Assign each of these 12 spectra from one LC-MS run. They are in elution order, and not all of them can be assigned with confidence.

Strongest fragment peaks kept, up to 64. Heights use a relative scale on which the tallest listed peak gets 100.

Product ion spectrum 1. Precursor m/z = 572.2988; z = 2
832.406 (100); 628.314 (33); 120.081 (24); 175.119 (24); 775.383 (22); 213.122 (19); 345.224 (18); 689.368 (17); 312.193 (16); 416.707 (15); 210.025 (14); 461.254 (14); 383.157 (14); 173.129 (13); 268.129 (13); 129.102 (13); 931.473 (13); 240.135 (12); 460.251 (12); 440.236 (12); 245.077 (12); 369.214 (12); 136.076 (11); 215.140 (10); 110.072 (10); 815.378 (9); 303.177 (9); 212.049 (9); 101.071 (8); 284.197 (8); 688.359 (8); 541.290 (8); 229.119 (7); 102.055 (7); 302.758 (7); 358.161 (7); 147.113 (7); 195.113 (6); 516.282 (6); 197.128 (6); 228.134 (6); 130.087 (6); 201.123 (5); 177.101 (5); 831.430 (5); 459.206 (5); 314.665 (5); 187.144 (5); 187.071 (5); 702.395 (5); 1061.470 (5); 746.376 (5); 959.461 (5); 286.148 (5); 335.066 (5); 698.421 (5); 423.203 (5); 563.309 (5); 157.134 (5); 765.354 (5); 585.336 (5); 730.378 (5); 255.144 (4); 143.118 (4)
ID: [Formyl]-LAVGFSTHQR
Estimated confidence: good, 90%
Lower-ranked matches: none
Identified fragments: y1 (175.12); y2 (303.18); y3 (440.24); y4 (541.29); y5 (628.31); y5 2+ (314.67); y6 (775.38); y7 (832.41); y7 2+ (416.71); y8 (931.47); b2 (213.12); b3 (312.19); b4 (369.21); b5 (516.28); y2-NH3 (286.15); y7-NH3 (815.38); b2-H2O (195.11); a3 (284.20); int. AVG (228.13); immonium Q (101.07); immonium H (110.07); immonium F (120.08)

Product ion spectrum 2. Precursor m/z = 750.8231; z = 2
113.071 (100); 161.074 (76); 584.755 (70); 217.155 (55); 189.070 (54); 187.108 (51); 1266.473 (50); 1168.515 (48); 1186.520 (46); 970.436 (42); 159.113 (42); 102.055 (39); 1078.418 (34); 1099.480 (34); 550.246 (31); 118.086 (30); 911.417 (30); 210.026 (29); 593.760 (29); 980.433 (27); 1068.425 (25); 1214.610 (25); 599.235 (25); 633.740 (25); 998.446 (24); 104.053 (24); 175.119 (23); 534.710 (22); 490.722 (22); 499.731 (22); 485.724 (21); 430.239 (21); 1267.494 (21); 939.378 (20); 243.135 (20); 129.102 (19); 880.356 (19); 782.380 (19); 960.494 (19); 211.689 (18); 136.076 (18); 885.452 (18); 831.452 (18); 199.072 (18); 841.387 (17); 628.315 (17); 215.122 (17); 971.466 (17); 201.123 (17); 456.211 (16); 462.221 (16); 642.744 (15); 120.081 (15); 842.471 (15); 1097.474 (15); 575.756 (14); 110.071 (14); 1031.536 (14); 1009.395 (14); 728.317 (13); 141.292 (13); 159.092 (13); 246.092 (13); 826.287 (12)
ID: GMGGS[Phospho]AERLEESVV
Estimated confidence: good, 95%
Lower-ranked matches: none
Identified fragments: y1 (118.09); y2 (217.16); y7 (831.45); y8 (960.49); y9 (1031.54); b2 (189.07); b3 (246.09); b8 (826.29); b9 (939.38); b10 (1068.43); b10 2+ (534.71); b11 2+ (599.24); b12 2+ (642.74); y12-H3PO4 (1214.61); b8-H3PO4 (728.32); b9-H3PO4 (841.39); b10-H3PO4 (970.44); b10-H3PO4 2+ (485.72); b11-H3PO4 (1099.48); b11-H3PO4 2+ (550.25); b12-H3PO4 (1186.52); b12-H2O (1266.47); b12-H3PO4 2+ (593.76); b12-H2O 2+ (633.74); a2 (161.07); int. SV-CO (159.11); int. SV (187.11); int. LE (243.14); immonium E (102.06); immonium M (104.05)

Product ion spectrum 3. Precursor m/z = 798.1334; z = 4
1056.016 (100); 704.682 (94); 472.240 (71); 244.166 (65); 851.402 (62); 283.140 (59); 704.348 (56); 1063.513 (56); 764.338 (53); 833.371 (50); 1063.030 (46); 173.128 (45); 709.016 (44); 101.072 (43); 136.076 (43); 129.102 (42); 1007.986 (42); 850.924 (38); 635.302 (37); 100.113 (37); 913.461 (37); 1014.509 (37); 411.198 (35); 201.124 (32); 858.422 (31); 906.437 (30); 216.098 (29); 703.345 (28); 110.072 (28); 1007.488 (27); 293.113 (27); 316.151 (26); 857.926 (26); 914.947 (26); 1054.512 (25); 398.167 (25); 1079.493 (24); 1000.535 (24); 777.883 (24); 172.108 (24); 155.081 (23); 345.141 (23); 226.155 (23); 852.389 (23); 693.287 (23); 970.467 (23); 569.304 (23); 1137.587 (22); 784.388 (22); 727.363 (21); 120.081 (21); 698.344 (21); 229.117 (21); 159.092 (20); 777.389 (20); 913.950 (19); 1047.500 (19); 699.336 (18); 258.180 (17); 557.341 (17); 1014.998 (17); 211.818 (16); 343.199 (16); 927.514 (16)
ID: LSQE[Methyl]YESIDPGQQFTWEHSNLEANKPK
Estimated confidence: fair, 80%
Lower-ranked matches: none
Identified fragments: y2 (244.17); y5 (557.34); y9 (1000.54); y10 (1137.59); y10 2+ (569.30); y13 2+ (777.39); y14 2+ (850.92); y15 2+ (914.95); y17 2+ (1007.49); y18 2+ (1056.02); y18 3+ (704.35); b2 (201.12); b4 (472.24); b5 (635.30); b6 (764.34); b9 (1079.49); y1-H2O (129.10); y2-H2O (226.16); y15-NH3 2+ (906.44); y16-NH3 2+ (970.47); y18-NH3 2+ (1047.50); b7-H2O (833.37); a2 (173.13); int. PG (155.08); int. SQ (216.10); int. ID (229.12); int. PGQ (283.14); int. YE (293.11); int. SID (316.15); int. DPGQ (398.17); int. PGQQ (411.20); immonium Q (101.07); immonium H (110.07); immonium F (120.08); immonium Y (136.08); immonium W (159.09); y18 3+ 13C (704.68); y17 2+ 13C (1007.99)

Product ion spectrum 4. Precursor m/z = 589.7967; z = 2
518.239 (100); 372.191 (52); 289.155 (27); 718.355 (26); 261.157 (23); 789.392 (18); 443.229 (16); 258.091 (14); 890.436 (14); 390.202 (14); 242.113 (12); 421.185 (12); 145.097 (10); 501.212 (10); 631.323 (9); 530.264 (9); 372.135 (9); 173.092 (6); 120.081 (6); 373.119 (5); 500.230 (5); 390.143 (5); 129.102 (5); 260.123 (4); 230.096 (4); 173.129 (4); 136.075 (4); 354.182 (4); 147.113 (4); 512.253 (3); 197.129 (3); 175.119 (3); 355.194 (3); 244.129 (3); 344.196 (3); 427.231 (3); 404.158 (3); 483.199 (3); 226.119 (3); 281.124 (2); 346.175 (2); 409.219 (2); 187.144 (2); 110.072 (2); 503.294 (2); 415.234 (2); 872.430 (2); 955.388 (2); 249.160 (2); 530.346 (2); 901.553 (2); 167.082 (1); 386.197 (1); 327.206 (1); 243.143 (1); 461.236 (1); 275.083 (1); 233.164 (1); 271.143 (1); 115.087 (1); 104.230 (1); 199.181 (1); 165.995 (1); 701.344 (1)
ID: [Formyl]-FITASLPC[Carbamidomethyl]NK
Estimated confidence: good, 85%
Lower-ranked matches: none
Identified fragments: y1 (147.11); y2 (261.16); y3 (421.19); y4 (518.24); y5 (631.32); y6 (718.36); y7 (789.39); y8 (890.44); b2 (289.16); b3 (390.20); b4 (461.24); y1-H2O (129.10); y2-H2O (243.14); y2-NH3 (244.13); y3-NH3 (404.16); y4-H2O (500.23); y4-NH3 (501.21); y7-H2O 2+ (386.20); y8-H2O (872.43); b2-H2O (271.14); b3-H2O (372.19); b4-H2O (443.23); b5-H2O (530.26); int. TA-CO (145.10); int. TA (173.09); int. PC[Carbamidomethyl]-CO (230.10); int. TAS-H2O (242.11); int. PC[Carbamidomethyl] (258.09); int. TAS (260.12); int. C[Carbamidomethyl]N (275.08); int. PC[Carbamidomethyl]N (372.14); immonium F (120.08)

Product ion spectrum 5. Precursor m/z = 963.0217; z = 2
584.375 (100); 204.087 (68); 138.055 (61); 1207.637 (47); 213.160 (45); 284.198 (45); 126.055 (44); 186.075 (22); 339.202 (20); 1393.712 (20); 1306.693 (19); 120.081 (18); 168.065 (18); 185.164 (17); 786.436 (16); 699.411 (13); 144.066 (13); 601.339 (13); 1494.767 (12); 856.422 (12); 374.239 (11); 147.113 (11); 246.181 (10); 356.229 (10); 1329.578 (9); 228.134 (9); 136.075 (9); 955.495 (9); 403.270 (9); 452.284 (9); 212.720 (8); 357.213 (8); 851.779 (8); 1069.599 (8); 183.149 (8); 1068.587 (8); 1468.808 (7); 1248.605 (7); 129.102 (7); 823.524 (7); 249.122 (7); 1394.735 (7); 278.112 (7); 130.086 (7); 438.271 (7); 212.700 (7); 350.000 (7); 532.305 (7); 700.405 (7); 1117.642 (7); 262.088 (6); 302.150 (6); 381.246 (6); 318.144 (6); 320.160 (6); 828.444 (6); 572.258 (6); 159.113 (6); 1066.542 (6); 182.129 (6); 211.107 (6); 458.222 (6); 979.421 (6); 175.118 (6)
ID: VLAFTSVGD[Dehydrated]GPLSDPIQVK
Estimated confidence: fair, 80%
Lower-ranked matches: none
Identified fragments: y1 (147.11); y2 (246.18); y3 (374.24); y5 (584.38); y6 (699.41); y7 (786.44); y12 (1207.64); y13 (1306.69); y14 (1393.71); y15 (1494.77); b2 (213.16); b3 (284.20); b5 (532.31); y1-H2O (129.10); y1-NH3 (130.09); y3-H2O (356.23); y3-NH3 (357.21); b6-H2O (601.34); b7-H2O (700.41); a2 (185.16); int. QV (228.13); int. FT (249.12); int. AFT-H2O (302.15); int. AFT (320.16); int. PIQ (339.20); int. PIQV (438.27); immonium F (120.08)

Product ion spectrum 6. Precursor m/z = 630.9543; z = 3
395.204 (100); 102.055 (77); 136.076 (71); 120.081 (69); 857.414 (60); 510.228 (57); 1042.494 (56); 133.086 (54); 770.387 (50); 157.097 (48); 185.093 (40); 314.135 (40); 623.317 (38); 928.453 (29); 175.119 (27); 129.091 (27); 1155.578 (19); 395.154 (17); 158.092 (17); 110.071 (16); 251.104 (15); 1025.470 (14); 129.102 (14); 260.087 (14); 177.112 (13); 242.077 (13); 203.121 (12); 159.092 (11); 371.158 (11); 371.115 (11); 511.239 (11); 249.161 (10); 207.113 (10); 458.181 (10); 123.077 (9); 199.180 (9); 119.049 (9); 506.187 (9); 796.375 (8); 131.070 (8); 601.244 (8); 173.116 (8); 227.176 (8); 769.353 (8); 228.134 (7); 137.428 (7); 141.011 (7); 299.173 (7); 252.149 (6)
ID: [Formyl]-GVEGSDYINASFIDGYR
Estimated confidence: tentative, 45%
Lower-ranked matches: [Formyl]-GVEGSDYINASFLDGYR - tentative, 45%
Mass alone cannot separate the I and L versions.
Identified fragments under the best match: y1 (175.12); y3 (395.20); y4 (510.23); y5 (623.32); y6 (770.39); y7 (857.41); y8 (928.45); y9 (1042.49); y10 (1155.58); b2 (185.09); b3 (314.14); b4 (371.16); b5 (458.18); y1-NH3 (158.09); y9-NH3 (1025.47); a2 (157.10); int. IN (228.13); int. GSD-H2O (242.08); int. GSD (260.09); int. INA (299.17); immonium E (102.06); immonium F (120.08); immonium Y (136.08)

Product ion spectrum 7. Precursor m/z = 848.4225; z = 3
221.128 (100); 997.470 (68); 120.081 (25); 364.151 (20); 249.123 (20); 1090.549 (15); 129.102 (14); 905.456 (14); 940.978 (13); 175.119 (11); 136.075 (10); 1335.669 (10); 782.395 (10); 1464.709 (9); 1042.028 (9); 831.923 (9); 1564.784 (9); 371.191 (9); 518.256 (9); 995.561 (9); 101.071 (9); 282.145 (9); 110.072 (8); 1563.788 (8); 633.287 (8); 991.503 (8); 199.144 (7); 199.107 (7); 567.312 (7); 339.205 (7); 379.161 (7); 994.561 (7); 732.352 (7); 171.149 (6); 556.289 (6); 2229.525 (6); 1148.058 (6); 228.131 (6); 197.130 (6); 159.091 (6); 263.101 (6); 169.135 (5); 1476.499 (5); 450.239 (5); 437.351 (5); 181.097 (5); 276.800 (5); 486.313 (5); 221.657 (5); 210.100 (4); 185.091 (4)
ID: TFDPTTAFVVED[Dehydrated]LKPNTEYAFR
Estimated confidence: good, 85%
Lower-ranked matches: none
Identified fragments: y1 (175.12); y4 (556.29); y8 (997.47); y11 (1335.67); y12 (1464.71); y13 (1563.79); y13 2+ (782.40); y14 2+ (831.92); y15 2+ (905.46); y16 2+ (940.98); y17 2+ (991.50); y18 2+ (1042.03); y19 2+ (1090.55); y20 2+ (1148.06); b2 (249.12); b3 (364.15); a2 (221.13); int. VV-CO (171.15); int. PT-H2O (181.10); int. PT (199.11); int. VV (199.14); int. FD (263.10); int. PTTA (371.19); int. PTTAF (518.26); immonium F (120.08); immonium Y (136.08); y13 13C (1564.78)

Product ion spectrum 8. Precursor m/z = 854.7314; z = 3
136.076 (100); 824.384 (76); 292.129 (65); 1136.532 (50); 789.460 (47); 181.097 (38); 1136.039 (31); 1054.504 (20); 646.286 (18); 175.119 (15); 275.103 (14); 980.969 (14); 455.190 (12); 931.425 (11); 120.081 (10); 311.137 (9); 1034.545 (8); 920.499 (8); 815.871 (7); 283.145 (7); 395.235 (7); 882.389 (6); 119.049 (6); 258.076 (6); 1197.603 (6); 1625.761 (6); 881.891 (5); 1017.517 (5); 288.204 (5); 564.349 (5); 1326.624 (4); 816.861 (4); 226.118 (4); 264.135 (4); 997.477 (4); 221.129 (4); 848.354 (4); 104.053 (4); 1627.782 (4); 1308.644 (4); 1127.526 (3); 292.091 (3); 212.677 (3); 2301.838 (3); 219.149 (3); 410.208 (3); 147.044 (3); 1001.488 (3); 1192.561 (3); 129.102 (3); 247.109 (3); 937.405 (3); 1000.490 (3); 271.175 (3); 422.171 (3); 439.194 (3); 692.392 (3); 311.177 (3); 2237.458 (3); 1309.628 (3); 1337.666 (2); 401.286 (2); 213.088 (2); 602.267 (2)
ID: YQYFVVDPMAEYNMPQYILR with a sodium ion in place of a proton (+21.982 Da); the site is not settled
Estimated confidence: good, 90%
Lower-ranked matches: none
Identified fragments: y1 (175.12); y2 (288.20); y3 (401.29); y4 (564.35); y6 (789.46); y6 2+ (395.24); y7 (920.50); y8 (1034.55); y9 (1197.60); y13 (1625.76); y14 2+ (881.89); y15 2+ (931.43); y16 2+ (980.97); y17 2+ (1054.50); y18 2+ (1136.04); b2 (292.13); b3 (455.19); b4 (602.27); b7 (937.41); y2-NH3 (271.18); y8-NH3 (1017.52); y10-H2O (1308.64); y10-NH3 (1309.63); y18-NH3 2+ (1127.53); b2-NH3 (275.10); a2 (264.14); int. PQ (226.12); int. YF-CO (283.15); int. YF (311.14); int. YFV (410.21); int. QYF (439.19); immonium M (104.05); immonium F (120.08); immonium Y (136.08); y14 2+ 13C (882.39); y18 2+ 13C (1136.53)

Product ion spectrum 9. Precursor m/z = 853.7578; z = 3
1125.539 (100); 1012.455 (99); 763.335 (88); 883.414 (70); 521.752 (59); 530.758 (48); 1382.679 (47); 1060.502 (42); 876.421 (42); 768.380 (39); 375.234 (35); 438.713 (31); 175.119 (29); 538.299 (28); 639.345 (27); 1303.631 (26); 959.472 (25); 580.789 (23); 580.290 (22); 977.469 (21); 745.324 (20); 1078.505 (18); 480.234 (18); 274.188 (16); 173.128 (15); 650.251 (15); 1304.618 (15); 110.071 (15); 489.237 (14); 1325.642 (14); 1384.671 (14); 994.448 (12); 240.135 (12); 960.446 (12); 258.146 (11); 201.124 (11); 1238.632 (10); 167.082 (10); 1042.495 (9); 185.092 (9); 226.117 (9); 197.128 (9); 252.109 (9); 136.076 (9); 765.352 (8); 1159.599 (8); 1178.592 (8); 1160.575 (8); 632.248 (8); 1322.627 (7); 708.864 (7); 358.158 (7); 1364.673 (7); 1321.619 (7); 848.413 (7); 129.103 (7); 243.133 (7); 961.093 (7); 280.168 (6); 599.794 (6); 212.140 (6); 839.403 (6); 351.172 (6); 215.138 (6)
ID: HNVD[Dehydrated]DSLLTTVGSLLEDETYTVR
Estimated confidence: tentative, 40%
Lower-ranked matches: HNVDD[Dehydrated]SLLTTVGSLLEDETYTVR - speculative, 35%; HNVDDS[Dehydrated]LLTTVGSLLEDETYTVR - speculative, 15%
The site of the modification is ambiguous.
Identified fragments under the best match: y1 (175.12); y2 (274.19); y3 (375.23); y4 (538.30); y5 (639.35); y6 (768.38); y7 (883.41); y8 (1012.46); y9 (1125.54); y10 (1238.63); y12 (1382.68); b2 (252.11); b6 (650.25); b7 (763.34); b8 (876.42); b8 2+ (438.71); b9 (977.47); b9 2+ (489.24); b10 (1078.51); y8-H2O (994.45); y12-H2O (1364.67); b7-H2O (745.32); b9-NH3 (960.45); b9-H2O 2+ (480.23); b10-H2O (1060.50); b10-H2O 2+ (530.76); b11-H2O 2+ (580.29); b13-H2O (1303.63); b13-NH3 (1304.62); b14-H2O 2+ (708.86); int. SL-CO (173.13); int. LT-H2O (197.13); int. SL (201.12); int. LT (215.14); int. TVG-H2O (240.14); int. LE (243.13); int. TVG (258.15); int. LED (358.16); immonium H (110.07); immonium Y (136.08); b11-H2O 2+ 13C (580.79)

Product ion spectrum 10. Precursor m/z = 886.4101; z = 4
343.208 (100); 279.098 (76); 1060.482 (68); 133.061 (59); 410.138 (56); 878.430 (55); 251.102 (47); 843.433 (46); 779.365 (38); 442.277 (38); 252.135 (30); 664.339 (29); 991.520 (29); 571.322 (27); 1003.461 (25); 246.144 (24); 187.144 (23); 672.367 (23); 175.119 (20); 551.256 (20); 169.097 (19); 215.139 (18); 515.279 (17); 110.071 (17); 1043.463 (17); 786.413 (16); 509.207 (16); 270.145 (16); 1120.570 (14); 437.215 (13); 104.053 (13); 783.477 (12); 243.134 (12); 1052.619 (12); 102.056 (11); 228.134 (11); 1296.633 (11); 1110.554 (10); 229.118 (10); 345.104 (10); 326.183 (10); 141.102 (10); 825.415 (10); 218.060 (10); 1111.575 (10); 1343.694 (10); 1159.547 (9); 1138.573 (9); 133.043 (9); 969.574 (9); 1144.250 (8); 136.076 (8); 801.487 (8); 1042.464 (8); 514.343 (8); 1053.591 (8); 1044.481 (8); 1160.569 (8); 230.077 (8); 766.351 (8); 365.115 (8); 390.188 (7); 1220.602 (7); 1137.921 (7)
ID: N[Deamidated]YMVQTEDQYSFIHEALLEAVGC[Carbamidomethyl]GNTEVPAR
Estimated confidence: good, 90%
Lower-ranked matches: none
Identified fragments: y1 (175.12); y3 (343.21); y4 (442.28); y5 (571.32); y6 (672.37); y7 (786.41); y8 (843.43); y9 (1003.46); y10 (1060.48); y11 (1159.55); b2 (279.10); b3 (410.14); b4 (509.21); y3-NH3 (326.18); y8-H2O (825.42); y10-H2O (1042.46); y10-NH3 (1043.46); a2 (251.10); int. PA-CO (141.10); int. PA (169.10); int. LE-CO (215.14); int. GC[Carbamidomethyl] (218.06); int. VQ (228.13); int. EV (229.12); int. LE (243.13); immonium E (102.06); immonium M (104.05); immonium H (110.07); immonium C(cam) (133.04); immonium Y (136.08)

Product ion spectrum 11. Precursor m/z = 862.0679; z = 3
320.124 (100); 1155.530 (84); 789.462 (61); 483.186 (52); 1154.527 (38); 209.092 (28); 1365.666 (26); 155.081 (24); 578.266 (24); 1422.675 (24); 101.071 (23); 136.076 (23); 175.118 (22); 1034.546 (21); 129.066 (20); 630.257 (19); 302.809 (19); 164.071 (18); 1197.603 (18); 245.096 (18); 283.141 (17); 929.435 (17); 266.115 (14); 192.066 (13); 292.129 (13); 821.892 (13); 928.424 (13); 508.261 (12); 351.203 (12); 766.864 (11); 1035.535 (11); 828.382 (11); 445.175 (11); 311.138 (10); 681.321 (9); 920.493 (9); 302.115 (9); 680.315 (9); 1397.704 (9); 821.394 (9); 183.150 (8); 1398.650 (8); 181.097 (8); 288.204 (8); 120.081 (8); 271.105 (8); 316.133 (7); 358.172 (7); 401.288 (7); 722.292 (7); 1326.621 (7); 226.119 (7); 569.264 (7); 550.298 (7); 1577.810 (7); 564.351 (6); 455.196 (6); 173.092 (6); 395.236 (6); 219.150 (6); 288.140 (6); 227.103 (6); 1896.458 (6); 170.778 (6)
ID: [Formyl]-YQYFVVDPM[Oxidation]AEYNMPQYILR
Estimated confidence: good, 90%
Lower-ranked matches: none
Identified fragments: y1 (175.12); y2 (288.20); y3 (401.29); y4 (564.35); y6 (789.46); y6 2+ (395.24); y7 (920.49); y8 (1034.55); y9 (1197.60); y11 (1397.70); y13 2+ (821.39); b1 (192.07); b2 (320.12); b3 (483.19); b4 (630.26); b6 (828.38); b2-H2O (302.12); a1 (164.07); a2 (292.13); a3 (455.20); int. PQ (226.12); int. PM[Oxidation] (245.10); int. YF (311.14); int. PM[Oxidation]A (316.13); int. PM[Oxidation]AE (445.18); immonium Q (101.07); immonium F (120.08); immonium Y (136.08); y13 2+ 13C (821.89)

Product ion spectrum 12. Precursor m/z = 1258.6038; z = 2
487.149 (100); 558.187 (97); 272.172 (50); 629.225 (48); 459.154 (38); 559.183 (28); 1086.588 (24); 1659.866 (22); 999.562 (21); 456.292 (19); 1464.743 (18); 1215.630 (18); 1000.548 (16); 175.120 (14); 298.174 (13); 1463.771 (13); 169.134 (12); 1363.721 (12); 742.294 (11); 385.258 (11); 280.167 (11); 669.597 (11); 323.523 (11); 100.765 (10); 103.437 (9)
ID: C[Pyro-carbamidomethyl]EDVAALDPVTFESPEAFVALPR
Estimated confidence: fair, 70%
Lower-ranked matches: none
Identified fragments: y1 (175.12); y2 (272.17); y3 (385.26); y4 (456.29); y9 (999.56); y10 (1086.59); y11 (1215.63); y13 (1463.77); y15 (1659.87); b4 (487.15); b5 (558.19); b6 (629.23); b7 (742.29); a4 (459.15); int. PVT-H2O (280.17); int. PVT (298.17)

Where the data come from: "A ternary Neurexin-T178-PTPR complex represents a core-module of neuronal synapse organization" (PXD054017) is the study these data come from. The study covers Mus musculus and Rattus norvegicus. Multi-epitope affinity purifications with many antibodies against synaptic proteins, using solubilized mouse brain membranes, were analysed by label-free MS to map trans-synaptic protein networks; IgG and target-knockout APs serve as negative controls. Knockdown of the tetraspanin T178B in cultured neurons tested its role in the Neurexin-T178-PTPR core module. Protease for the digest: trypsin.